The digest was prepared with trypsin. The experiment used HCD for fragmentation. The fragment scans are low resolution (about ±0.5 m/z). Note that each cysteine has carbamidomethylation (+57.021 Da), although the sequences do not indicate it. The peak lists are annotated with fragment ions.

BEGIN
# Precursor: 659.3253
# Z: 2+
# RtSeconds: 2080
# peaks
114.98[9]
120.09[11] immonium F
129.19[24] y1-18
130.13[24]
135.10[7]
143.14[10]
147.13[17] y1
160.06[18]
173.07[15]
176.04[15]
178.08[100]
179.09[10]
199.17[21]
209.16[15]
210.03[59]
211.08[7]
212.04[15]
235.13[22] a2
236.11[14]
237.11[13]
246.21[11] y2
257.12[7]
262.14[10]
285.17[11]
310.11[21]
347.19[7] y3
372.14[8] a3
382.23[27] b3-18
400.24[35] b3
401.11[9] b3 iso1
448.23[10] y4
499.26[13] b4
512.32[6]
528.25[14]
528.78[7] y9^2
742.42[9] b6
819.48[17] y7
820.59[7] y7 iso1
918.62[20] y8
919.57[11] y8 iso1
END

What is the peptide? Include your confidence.
DFHVNEQTTVK, secure

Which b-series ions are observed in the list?
b3, b4 and b6.

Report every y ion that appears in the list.
y1, y2, y3, y4, y7, y8 and y9.